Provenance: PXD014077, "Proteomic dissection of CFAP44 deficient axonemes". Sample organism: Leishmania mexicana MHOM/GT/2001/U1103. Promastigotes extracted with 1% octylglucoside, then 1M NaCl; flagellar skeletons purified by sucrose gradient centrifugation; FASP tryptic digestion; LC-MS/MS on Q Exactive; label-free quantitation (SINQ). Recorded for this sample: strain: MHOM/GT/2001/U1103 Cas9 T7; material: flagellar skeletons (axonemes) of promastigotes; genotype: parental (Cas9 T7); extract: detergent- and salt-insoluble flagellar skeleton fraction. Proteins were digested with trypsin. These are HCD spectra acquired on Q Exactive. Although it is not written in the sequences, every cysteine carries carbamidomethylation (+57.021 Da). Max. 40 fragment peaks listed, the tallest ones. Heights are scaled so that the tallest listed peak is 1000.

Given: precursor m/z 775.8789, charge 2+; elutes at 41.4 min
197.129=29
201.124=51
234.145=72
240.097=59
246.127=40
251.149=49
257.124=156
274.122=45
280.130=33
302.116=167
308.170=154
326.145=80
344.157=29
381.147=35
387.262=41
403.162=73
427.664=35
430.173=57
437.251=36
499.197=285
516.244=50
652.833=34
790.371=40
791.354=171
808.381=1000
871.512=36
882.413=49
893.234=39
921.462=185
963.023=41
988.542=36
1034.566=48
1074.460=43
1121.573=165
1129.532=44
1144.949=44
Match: [Acetyl]-MQQSLIPGHNNNR
Certainty: probable
Mods: acetylation on the N-terminus
Molecular formula: C63H103N23O21S
Calculated monoisotopic mass: 1549.7420 Da
Bonds covered: 4 of 12
Protein's organism: Leishmania mexicana
Observed mass: 1549.743 Da
Interpreted peaks: {"internal SL": 201.12, "internal QQ": 257.12, "a2": 274.12, "b2": 302.12, "internal QQS-H2O": 326.15, "internal QQS": 344.16, "b3": 430.17, "b4-H2O": 499.20, "y7-NH3": 791.35, "y7": 808.38, "y8": 921.46, "y10": 1121.57}